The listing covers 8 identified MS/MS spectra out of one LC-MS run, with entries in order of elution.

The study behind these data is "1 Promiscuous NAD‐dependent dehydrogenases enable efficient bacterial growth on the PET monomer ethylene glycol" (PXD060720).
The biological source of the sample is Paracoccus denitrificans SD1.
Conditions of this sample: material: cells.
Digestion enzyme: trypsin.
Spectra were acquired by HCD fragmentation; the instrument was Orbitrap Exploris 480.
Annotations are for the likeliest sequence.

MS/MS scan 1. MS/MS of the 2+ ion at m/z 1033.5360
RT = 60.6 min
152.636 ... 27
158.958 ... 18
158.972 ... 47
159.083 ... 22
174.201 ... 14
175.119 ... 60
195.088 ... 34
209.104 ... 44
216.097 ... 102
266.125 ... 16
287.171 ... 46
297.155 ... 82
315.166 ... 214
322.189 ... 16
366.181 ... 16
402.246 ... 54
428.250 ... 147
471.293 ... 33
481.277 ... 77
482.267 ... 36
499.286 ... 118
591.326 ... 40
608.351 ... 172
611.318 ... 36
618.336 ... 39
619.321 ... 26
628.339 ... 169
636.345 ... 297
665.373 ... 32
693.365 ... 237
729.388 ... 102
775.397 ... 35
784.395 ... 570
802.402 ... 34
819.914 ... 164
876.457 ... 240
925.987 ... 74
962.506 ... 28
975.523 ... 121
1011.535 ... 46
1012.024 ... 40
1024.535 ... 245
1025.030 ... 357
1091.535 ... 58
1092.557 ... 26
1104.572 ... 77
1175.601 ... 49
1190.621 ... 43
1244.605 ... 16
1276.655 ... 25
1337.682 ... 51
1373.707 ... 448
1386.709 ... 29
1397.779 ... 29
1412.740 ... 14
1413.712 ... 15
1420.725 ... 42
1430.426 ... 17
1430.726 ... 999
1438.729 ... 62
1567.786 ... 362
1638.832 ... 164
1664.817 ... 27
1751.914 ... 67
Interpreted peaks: 175.119: y1, 402.246: y3, 628.339: y5, 729.388: y6, 876.457: y7, 975.523: y8, 1104.572: y9, 1175.601: y10, 1276.655: y11, 1373.707: y12, 1430.726: y13, 1567.786: y14, 784.395: y14^2, 1638.832: y15, 819.914: y15^2, 1751.914: y16, 925.987: y17^2, 216.097: b2, 315.166: b3, 428.250: b4, 499.286: b5, 636.345: b6, 693.365: b7, 962.506: b10, 1190.621: b12, 1337.682: b13, 1438.729: b14, 1664.817: b16, 611.318: y5-NH3, 1413.712: y13-NH3, 775.397: y14-H2O^2, 297.155: b3-H2O, 481.277: b5-H2O, 618.336: b6-H2O, 619.321: b6-NH3, 1420.725: b14-H2O, 287.171: a3, 471.293: a5, 608.351: a6, 665.373: a7, 1024.535: precursor-H2O^2, 1025.030: precursor-NH3^2, 195.088: internal-HG, 209.104: internal-AH, 266.125: internal-AHG, 322.189: internal-LAH
Rank 1: NTVLAHGPTAEVFTPENLR - 99%
Monoisotopic mass: 2065.0593 Da
Mass error: -0.9 ppm
Explained intensity: 92%
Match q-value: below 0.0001

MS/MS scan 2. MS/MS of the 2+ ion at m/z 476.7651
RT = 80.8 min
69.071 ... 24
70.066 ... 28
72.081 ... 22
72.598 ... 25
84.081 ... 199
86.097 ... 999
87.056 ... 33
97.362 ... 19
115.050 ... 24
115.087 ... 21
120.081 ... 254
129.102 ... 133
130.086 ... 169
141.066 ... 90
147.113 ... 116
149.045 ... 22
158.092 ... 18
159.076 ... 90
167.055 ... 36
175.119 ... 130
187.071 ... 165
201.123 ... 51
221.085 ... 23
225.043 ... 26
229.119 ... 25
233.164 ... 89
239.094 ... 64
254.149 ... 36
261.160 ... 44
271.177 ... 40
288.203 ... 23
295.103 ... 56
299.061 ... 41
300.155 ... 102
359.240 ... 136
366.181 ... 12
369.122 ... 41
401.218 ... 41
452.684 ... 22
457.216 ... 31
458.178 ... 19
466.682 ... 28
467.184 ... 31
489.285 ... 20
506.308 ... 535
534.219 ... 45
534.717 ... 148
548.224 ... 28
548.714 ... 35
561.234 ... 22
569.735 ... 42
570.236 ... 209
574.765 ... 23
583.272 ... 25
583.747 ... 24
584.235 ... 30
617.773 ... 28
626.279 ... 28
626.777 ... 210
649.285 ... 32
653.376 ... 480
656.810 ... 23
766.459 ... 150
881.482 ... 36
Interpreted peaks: 175.119: y1, 288.203: y2, 359.240: y3, 506.308: y4, 653.376: y5, 766.459: y6, 881.482: y7, 187.071: b2, 300.155: b3, 158.092: y1-NH3, 271.177: y2-NH3, 489.285: y4-NH3, 159.076: a2, 201.123: internal-DL-CO, 229.119: internal-DL, 233.164: internal-LF-CO, 261.160: internal-LF, 366.181: internal-FFA, 86.097: immonium L/I, 120.081: immonium F
Rank 1: ADLFFALR - 99%
Monoisotopic mass: 951.5178 Da
Mass error: -2.3 ppm
Explained intensity: 59%
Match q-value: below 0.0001

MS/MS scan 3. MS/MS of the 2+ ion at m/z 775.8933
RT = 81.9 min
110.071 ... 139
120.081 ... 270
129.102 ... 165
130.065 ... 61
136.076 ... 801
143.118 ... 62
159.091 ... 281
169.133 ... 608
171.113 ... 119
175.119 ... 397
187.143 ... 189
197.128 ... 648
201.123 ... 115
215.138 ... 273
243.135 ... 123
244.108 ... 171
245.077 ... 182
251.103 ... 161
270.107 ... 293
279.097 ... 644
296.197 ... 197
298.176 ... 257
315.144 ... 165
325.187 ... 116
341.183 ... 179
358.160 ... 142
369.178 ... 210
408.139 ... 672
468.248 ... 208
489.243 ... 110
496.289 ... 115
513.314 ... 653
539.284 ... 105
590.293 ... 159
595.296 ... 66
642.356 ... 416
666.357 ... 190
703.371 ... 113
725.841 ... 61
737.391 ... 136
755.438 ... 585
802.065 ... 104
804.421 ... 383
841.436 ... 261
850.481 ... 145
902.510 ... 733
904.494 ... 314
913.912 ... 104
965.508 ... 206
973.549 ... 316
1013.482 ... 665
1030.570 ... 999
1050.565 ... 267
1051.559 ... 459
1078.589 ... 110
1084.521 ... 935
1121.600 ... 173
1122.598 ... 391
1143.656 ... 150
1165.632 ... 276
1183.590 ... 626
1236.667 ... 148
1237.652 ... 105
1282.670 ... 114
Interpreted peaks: 175.119: y1, 513.314: y4, 642.356: y5, 755.438: y6, 902.510: y7, 973.549: y8, 1030.570: y9, 1143.656: y10, 279.097: b2, 408.139: b3, 496.289: y4-NH3, 251.103: a2, 358.160: internal-DEL, 468.248: internal-EPLQ, 120.081: immonium F, 136.076: immonium Y
Rank 1: YDELGAFIEPLQR - 99%
Monoisotopic mass: 1549.7777 Da
Mass error: -3.6 ppm
Explained intensity: 39%
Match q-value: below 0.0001

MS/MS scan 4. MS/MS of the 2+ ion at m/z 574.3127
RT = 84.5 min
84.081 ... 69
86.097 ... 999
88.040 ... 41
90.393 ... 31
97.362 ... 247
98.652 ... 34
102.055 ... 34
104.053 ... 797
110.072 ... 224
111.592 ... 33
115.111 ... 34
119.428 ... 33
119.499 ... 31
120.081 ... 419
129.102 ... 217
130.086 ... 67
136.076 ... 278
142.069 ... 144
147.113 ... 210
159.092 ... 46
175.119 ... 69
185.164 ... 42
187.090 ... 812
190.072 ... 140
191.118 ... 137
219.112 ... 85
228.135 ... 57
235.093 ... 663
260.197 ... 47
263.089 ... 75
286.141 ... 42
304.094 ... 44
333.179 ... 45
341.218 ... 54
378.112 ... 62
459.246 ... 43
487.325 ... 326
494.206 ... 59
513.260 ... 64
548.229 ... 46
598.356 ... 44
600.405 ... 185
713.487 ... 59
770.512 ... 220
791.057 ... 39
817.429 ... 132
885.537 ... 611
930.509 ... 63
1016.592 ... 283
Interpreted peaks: 147.113: y1, 260.197: y2, 487.325: y5, 600.405: y6, 713.487: y7, 770.512: y8, 885.537: y9, 1016.592: y10, 263.089: b2, 378.112: b3, 548.229: b5, 129.102: y1-H2O, 130.086: y1-NH3, 235.093: a2, 228.135: internal-IGG, 286.141: internal-DGL, 304.094: internal-MDG, 341.218: internal-GLIG, 84.081: immonium K-NH3, 86.097: immonium L/I, 88.040: immonium D, 104.053: immonium M
Rank 1: MMDGLIGGILK - 99%
Monoisotopic mass: 1146.6141 Da
Mass error: -2.8 ppm
Explained intensity: 61%
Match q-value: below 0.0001

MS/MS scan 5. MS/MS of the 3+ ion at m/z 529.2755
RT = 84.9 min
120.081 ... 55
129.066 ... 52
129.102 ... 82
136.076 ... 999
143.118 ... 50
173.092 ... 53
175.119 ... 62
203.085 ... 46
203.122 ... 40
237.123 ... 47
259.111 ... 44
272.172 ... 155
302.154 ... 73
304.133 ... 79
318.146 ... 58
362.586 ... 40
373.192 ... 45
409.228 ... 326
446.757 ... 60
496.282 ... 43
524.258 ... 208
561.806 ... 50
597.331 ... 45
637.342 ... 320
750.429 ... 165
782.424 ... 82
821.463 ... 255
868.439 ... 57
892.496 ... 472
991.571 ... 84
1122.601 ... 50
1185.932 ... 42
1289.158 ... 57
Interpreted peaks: 175.119: y1, 272.172: y2, 409.228: y3, 524.258: y4, 637.342: y5, 750.429: y6, 821.463: y7, 892.496: y8, 446.757: y8^2, 991.571: y9, 496.282: y9^2, 1122.601: y10, 561.806: y10^2, 597.331: y11^2, 129.066: b2, 173.092: internal-TA, 203.085: internal-AM, 302.154: internal-AMV, 304.133: internal-TAM, 373.192: internal-AMVA, 136.076: immonium Y
Rank 1: AGYTAMVAAILDHPR - 99%
Monoisotopic mass: 1584.8082 Da
Mass error: -2.3 ppm
Explained intensity: 85%
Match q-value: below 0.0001

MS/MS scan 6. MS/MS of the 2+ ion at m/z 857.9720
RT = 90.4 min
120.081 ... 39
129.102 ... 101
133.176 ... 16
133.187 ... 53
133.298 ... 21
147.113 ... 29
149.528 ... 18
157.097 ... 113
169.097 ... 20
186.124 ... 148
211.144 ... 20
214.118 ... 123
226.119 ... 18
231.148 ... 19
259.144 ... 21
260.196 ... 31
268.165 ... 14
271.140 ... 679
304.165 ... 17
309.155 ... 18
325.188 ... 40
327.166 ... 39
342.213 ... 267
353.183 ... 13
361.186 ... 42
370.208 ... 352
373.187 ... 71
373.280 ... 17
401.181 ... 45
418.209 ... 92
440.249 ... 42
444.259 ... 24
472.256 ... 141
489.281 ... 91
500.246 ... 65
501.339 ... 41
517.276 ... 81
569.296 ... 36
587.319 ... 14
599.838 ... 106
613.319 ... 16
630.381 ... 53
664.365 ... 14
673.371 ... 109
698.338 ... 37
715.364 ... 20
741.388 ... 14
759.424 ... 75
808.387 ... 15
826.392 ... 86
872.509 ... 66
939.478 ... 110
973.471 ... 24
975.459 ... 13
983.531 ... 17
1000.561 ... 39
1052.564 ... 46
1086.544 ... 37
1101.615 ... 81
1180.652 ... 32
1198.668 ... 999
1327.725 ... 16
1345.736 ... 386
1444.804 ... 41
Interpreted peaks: 147.113: y1, 260.196: y2, 373.280: y3, 501.339: y4, 630.381: y5, 759.424: y6, 872.509: y7, 1000.561: y8, 1101.615: y9, 1198.668: y10, 599.838: y10^2, 1345.736: y11, 673.371: y11^2, 1444.804: y12, 157.097: b2, 271.140: b3, 370.208: b4, 517.276: b5, 983.531: y8-NH3, 1180.652: y10-H2O, 1327.725: y11-H2O, 664.365: y11-H2O^2, 353.183: b4-NH3, 500.246: b5-NH3, 129.102: a2, 342.213: a4, 489.281: a5, 186.124: internal-VN-CO, 214.118: internal-VN, 309.155: internal-PTQ-H2O, 327.166: internal-PTQ, 361.186: internal-NVF, 440.249: internal-PTQI, 569.296: internal-PTQIE, 698.338: internal-PTQIEE, 120.081: immonium F
Rank 1: GVNVFPTQIEEQILK - 99%
Monoisotopic mass: 1713.9301 Da
Mass error: -0.4 ppm
Explained intensity: 81%
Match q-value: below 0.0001

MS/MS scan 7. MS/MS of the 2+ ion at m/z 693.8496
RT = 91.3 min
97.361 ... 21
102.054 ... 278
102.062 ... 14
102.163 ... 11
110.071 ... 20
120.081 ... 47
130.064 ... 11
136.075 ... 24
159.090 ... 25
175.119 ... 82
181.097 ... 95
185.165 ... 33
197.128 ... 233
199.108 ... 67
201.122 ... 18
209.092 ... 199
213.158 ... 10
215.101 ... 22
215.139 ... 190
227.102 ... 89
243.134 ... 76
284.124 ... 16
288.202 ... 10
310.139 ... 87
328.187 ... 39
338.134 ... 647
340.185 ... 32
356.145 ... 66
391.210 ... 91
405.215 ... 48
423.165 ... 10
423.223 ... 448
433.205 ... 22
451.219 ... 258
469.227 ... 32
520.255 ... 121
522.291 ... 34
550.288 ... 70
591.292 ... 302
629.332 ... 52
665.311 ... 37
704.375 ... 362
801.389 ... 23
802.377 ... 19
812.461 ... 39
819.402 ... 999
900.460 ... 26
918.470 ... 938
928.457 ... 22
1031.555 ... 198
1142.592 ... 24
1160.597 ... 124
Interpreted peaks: 175.119: y1, 288.202: y2, 391.210: y3, 520.255: y4, 591.292: y5, 704.375: y6, 819.402: y7, 918.470: y8, 1031.555: y9, 1160.597: y10, 629.332: y11^2, 227.102: b2, 356.145: b3, 469.227: b4, 801.389: y7-H2O, 802.377: y7-NH3, 900.460: y8-H2O, 1142.592: y10-H2O, 209.092: b2-H2O, 338.134: b3-H2O, 451.219: b4-H2O, 550.288: b5-H2O, 665.311: b6-H2O, 102.054: a1, 199.108: a2, 185.165: internal-IV-CO, 213.158: internal-IV, 215.101: internal-VD, 215.139: internal-EI-CO, 243.134: internal-EI, 328.187: internal-IVD, 340.185: internal-PEI
Rank 1: EPEIVDLAECLR - 90%

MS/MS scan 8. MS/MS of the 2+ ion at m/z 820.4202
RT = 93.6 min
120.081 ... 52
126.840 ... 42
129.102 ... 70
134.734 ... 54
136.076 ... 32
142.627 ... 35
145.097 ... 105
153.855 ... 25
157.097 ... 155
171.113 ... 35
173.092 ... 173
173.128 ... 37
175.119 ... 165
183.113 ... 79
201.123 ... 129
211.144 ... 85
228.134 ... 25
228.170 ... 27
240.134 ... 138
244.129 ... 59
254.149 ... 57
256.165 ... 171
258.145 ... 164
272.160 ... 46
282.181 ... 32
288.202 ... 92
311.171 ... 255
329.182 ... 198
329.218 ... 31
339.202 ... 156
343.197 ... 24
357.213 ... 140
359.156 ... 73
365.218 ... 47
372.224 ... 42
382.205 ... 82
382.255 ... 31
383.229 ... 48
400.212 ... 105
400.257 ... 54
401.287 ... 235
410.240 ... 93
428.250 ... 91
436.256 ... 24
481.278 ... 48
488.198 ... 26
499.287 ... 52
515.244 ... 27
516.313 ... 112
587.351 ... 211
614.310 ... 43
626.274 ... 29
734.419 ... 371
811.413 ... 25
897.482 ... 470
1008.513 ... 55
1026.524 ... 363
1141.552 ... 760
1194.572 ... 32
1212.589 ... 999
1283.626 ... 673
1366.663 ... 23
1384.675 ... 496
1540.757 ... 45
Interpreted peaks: 175.119: y1, 288.202: y2, 401.287: y3, 516.313: y4, 587.351: y5, 734.419: y6, 897.482: y7, 1026.524: y8, 1141.552: y9, 1212.589: y10, 1283.626: y11, 1384.675: y12, 1540.757: y14, 157.097: b2, 256.165: b3, 357.213: b4, 428.250: b5, 499.287: b6, 614.310: b7, 1008.513: y8-H2O, 1194.572: y10-H2O, 1366.663: y12-H2O, 339.202: b4-H2O, 410.240: b5-H2O, 481.278: b6-H2O, 129.102: a2, 228.170: a3, 329.218: a4, 400.257: a5, 811.413: precursor-H2O^2, 145.097: internal-TA-CO, 173.092: internal-TA, 173.128: internal-VT-CO, 183.113: internal-VT-H2O, 201.123: internal-VT, 240.134: internal-GVT-H2O, 244.129: internal-TAA, 254.149: internal-VTA-H2O, 258.145: internal-GVT, 272.160: internal-VTA, 329.182: internal-GVTA, 343.197: internal-VTAA, 359.156: internal-TAAD, 120.081: immonium F, 136.076: immonium Y
Rank 1: VGVTAADEYFADILR - 99%
Monoisotopic mass: 1638.8253 Da
Mass error: +0.3 ppm
Explained intensity: 88%
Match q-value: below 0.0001